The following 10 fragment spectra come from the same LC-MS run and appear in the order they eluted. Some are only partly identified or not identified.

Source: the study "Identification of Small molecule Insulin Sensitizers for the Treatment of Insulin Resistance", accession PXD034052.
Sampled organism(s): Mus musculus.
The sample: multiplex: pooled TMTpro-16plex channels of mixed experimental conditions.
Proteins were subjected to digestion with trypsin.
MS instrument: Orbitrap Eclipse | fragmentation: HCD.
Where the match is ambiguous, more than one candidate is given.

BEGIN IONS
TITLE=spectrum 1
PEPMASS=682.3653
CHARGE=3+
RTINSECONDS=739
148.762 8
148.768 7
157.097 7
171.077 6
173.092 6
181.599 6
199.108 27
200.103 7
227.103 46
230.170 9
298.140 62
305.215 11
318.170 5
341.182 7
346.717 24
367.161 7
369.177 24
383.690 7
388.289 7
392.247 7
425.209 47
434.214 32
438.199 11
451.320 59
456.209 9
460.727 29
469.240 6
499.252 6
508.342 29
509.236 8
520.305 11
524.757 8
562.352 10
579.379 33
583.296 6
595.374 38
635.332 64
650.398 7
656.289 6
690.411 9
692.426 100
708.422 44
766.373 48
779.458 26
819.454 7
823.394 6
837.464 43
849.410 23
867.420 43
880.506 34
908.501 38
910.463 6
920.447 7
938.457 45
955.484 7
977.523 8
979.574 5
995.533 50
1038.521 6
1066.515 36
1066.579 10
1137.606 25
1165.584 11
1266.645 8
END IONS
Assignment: [TMTpro]-SQDMTAQVTSPSGK[TMTpro]
Estimated confidence: very strong, 99%
Matched intensity: 48%
Taxon: Mus musculus
Assigned peaks:
* 451.320 = y1
* 508.342 = y2
* 595.374 = y3
* 692.426 = y4
* 346.717 = y4++
* 779.458 = y5
* 880.506 = y6
* 979.574 = y7
* 392.247 = b1
* 520.305 = b2
* 635.332 = b3
* 766.373 = b4
* 867.420 = b5
* 938.457 = b6
* 1066.515 = b7
* 1165.584 = b8
* 849.410 = b5-H2O
* 920.447 = b6-H2O
* 910.463 = a6
* 1038.521 = a7
* 173.092 = internal TA
* 200.103 = internal AQ
* 305.215 = intact tag

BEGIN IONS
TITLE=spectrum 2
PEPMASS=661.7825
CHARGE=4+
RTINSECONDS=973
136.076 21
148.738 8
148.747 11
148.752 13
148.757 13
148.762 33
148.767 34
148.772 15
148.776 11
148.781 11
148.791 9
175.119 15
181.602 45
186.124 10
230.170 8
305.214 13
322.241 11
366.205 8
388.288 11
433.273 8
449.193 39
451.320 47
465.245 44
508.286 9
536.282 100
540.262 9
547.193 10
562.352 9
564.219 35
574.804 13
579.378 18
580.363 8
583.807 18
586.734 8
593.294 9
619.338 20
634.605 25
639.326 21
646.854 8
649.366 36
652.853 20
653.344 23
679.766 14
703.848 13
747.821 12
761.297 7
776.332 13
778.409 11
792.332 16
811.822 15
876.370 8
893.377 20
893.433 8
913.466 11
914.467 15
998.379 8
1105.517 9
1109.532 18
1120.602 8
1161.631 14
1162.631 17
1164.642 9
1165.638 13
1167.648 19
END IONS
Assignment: [TMTpro]-C[Carbamidomethyl]ALEDETYADGAETEVDC[Carbamidomethyl]NR with a sodium ion in place of a proton (+21.982 Da) (unlocalised)
Estimated confidence: strong, 90%
Taxon: Mus musculus
Assigned peaks:
* 175.119 = y1
* 449.193 = y3
* 564.219 = y4
* 792.332 = y6
* 893.377 = y7
* 679.766 = y12++
* 761.297 = y13++
* 811.822 = y14++
* 998.379 = y17++
* 465.245 = b1
* 536.282 = b2
* 649.366 = b3
* 778.409 = b4
* 893.433 = b5
* 547.193 = y4-NH3
* 1105.517 = b7-H2O
* 508.286 = a2
* 136.076 = imm(Y)
* 305.214 = intact tag

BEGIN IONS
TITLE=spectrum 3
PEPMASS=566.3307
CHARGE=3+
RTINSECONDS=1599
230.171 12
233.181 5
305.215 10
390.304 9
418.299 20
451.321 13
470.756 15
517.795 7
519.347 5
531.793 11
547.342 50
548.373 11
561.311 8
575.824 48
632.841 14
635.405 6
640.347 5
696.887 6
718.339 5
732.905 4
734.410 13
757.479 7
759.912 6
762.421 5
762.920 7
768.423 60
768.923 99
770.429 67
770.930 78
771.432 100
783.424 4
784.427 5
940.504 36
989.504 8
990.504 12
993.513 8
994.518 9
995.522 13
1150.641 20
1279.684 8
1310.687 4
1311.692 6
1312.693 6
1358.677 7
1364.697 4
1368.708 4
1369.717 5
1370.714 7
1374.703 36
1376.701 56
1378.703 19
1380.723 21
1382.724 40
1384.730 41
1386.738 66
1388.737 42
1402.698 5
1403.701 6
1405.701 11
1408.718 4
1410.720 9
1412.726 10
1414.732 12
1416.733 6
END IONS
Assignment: [TMTpro]-IEPIPGESPK[TMTpro] and a sodium ion in place of a proton (+21.982 Da), position not fixed by the fragments
Estimated confidence: strong, 90%
Taxon: Mus musculus
Assigned peaks:
* 451.321 = y1
* 548.373 = y2
* 635.405 = y3
* 940.504 = y6
* 470.756 = y6++
* 1150.641 = y8
* 575.824 = y8++
* 1279.684 = y9
* 640.347 = y9++
* 418.299 = b1
* 547.342 = b2
* 757.479 = b4
* 768.423 = y4-H2O
* 390.304 = a1
* 519.347 = a2
* 305.215 = intact tag

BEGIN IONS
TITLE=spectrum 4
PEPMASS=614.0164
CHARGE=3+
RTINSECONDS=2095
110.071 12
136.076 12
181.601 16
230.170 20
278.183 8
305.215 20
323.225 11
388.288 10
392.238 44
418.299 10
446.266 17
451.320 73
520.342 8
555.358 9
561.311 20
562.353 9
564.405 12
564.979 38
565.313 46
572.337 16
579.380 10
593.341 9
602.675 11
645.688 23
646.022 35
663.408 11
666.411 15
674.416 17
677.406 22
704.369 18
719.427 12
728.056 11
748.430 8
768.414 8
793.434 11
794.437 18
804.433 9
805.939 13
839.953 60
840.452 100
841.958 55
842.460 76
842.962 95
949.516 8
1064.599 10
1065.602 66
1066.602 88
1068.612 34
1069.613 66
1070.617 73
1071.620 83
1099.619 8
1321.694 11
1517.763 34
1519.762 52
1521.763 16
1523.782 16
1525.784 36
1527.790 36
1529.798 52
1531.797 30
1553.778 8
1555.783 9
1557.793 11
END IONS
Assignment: no reliable match

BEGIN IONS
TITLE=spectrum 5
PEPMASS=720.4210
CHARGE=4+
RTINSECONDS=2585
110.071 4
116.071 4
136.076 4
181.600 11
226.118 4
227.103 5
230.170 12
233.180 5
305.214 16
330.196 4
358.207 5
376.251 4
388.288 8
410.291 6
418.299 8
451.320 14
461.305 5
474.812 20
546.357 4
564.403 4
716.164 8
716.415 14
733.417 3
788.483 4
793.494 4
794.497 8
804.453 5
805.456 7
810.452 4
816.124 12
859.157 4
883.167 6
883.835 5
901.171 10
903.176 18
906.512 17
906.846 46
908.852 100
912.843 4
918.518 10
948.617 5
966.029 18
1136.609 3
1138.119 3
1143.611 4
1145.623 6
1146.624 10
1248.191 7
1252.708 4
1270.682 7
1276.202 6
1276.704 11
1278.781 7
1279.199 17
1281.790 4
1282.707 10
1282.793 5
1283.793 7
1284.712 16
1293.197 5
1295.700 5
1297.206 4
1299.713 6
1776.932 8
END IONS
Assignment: [TMTpro]-AAYLQENGK[TMTpro]PLDEVLRK[TMTpro] with a sodium ion in place of a proton (+21.982 Da); the site is not settled
Estimated confidence: weak, 40%
Assigned peaks:
* 451.320 = y1
* 410.291 = y4++
* 948.617 = y5
* 474.812 = y5++
* 376.251 = b1
* 966.029 = b12++
* 716.164 = p-NH3++++
* 136.076 = imm(Y)
* 305.214 = intact tag
* 716.415 = p-NH3++++ iso1

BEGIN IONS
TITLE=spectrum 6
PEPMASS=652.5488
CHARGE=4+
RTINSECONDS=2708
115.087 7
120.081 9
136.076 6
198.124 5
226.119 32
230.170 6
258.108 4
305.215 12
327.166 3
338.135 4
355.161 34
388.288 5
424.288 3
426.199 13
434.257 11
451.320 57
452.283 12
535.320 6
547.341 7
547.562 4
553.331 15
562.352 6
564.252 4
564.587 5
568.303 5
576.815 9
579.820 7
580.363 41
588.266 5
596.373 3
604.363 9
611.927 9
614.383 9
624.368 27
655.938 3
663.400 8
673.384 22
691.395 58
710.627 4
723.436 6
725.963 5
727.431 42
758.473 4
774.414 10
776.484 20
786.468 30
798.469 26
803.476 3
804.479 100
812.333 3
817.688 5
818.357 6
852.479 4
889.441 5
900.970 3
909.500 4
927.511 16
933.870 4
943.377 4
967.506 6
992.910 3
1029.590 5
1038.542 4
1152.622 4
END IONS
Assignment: [TMTpro]-FTAVEDQYYC[Carbamidomethyl]VDC[Carbamidomethyl]YK[TMTpro] and a calcium ion in place of two protons (+37.947 Da), position not fixed by the fragments
Estimated confidence: strong, 90%
Taxon: Mus musculus
Assigned peaks:
* 451.320 = y1
* 614.383 = y2
* 774.414 = y3
* 452.283 = b1
* 553.331 = b2
* 624.368 = b3
* 723.436 = b4
* 852.479 = b5
* 967.506 = b6
* 812.333 = y9-NH3++
* 933.870 = y11-H2O++
* 535.320 = b2-H2O
* 424.288 = a1
* 596.373 = a3
* 120.081 = imm(F)
* 136.076 = imm(Y)
* 305.215 = intact tag

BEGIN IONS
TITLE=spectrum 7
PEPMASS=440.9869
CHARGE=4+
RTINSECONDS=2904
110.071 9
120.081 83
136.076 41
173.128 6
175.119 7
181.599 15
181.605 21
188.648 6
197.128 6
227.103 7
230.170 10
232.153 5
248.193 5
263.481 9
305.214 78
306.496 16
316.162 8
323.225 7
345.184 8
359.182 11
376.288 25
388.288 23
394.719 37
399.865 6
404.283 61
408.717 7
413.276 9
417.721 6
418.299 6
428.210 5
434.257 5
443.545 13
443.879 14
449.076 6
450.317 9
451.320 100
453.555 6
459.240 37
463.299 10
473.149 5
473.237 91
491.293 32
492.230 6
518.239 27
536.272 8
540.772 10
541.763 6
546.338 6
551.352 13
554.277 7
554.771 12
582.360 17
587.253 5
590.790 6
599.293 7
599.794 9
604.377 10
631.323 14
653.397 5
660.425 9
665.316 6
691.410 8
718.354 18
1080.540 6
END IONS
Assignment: [TMTpro]-VFQVEYAMK[TMTpro] plus a calcium ion in place of two protons (+37.947 Da), site not determined
Estimated confidence: strong, 90%
Taxon: Mus musculus
Assigned peaks:
* 451.320 = y1
* 582.360 = y2
* 653.397 = y3
* 492.230 = y5++
* 541.763 = y6++
* 404.283 = b1
* 551.352 = b2
* 376.288 = a1
* 120.081 = imm(F)
* 136.076 = imm(Y)
* 305.214 = intact tag

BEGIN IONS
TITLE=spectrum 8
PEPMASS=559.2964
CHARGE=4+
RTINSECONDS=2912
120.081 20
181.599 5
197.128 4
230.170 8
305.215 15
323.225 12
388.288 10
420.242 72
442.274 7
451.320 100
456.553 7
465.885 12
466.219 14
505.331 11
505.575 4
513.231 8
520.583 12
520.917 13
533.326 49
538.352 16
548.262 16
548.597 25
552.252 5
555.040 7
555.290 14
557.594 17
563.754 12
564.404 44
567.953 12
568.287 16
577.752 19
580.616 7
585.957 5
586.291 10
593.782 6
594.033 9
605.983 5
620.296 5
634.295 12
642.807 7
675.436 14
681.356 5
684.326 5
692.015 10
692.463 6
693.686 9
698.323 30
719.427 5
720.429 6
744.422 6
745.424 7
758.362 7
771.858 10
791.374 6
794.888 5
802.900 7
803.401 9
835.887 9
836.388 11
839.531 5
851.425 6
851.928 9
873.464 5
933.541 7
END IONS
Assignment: [TMTpro]-DIPNENELQFQIK[TMTpro] plus a calcium ion in place of two protons (+37.947 Da), site not determined
Estimated confidence: strong, 90%
Taxon: Mus musculus
Assigned peaks:
* 451.320 = y1
* 564.404 = y2
* 692.463 = y3
* 839.531 = y4
* 681.356 = y8++
* 802.900 = y10++
* 851.425 = y11++
* 420.242 = b1
* 533.326 = b2
* 744.422 = b4
* 873.464 = b5
* 675.436 = y3-NH3
* 505.331 = a2
* 555.040 = p-NH3++++
* 120.081 = imm(F)
* 305.215 = intact tag
* 555.290 = p-NH3++++ iso1
* 803.401 = y10++ iso1
* 851.928 = y11++ iso1

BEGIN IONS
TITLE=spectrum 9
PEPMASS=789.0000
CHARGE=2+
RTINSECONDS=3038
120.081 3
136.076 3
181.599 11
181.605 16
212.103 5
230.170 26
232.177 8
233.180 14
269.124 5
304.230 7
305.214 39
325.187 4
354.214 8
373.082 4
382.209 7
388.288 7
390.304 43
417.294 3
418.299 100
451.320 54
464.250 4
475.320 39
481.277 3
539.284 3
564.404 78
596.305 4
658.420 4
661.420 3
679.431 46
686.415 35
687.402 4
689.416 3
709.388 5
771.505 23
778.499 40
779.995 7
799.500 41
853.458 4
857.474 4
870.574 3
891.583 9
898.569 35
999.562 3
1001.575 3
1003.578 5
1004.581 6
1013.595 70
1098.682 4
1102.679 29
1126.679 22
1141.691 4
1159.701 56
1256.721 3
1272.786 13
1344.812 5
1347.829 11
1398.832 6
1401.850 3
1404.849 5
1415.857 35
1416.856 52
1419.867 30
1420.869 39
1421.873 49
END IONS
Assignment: [TMTpro]-LGPNIVDLK[TMTpro]
Estimated confidence: very strong, 99%
Matched intensity: 66%
Taxon: Mus musculus
Assigned peaks:
* 451.320 = y1
* 564.404 = y2
* 679.431 = y3
* 778.499 = y4
* 891.583 = y5
* 1102.679 = y7
* 1159.701 = y8
* 418.299 = b1
* 475.320 = b2
* 686.415 = b4
* 799.500 = b5
* 898.569 = b6
* 1013.595 = b7
* 1126.679 = b8
* 661.420 = y3-H2O
* 1141.691 = y8-H2O
* 390.304 = a1
* 658.420 = a4
* 771.505 = a5
* 870.574 = a6
* 1098.682 = a8
* 779.995 = p-H2O++
* 212.103 = internal PN
* 269.124 = internal GPN
* 325.187 = internal PNI
* 382.209 = internal GPNI
* 539.284 = internal PNIVD
* 305.214 = intact tag

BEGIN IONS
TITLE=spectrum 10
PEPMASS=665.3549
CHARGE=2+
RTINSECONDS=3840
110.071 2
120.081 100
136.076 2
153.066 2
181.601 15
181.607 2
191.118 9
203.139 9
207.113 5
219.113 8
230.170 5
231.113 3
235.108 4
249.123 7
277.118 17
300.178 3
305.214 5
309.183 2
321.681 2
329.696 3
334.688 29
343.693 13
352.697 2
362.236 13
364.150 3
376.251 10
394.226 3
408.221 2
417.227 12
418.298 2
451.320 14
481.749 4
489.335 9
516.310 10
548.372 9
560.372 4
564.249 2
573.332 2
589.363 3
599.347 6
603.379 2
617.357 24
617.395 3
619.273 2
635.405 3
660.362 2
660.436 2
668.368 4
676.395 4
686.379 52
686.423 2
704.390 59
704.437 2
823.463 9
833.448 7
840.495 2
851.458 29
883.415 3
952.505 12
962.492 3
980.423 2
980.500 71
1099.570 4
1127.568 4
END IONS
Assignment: [TMTpro]-GPGTSFEFAL
Estimated confidence: very strong, 99%
Matched intensity: 72%
Taxon: Mus musculus
Assigned peaks:
* 203.139 = y2
* 362.236 = b1
* 516.310 = b3
* 617.357 = b4
* 704.390 = b5
* 851.458 = b6
* 980.500 = b7
* 1127.568 = b8
* 599.347 = b4-H2O
* 686.379 = b5-H2O
* 833.448 = b6-H2O
* 962.492 = b7-H2O
* 589.363 = a4
* 676.395 = a5
* 823.463 = a6
* 952.505 = a7
* 1099.570 = a8
* 191.118 = internal FA-CO
* 207.113 = internal SF-CO
* 219.113 = internal FA
* 235.108 = internal SF
* 249.123 = internal FE-CO
* 277.118 = internal FE
* 364.150 = internal SFE
* 619.273 = internal PGTSFE
* 120.081 = imm(F)
* 305.214 = intact tag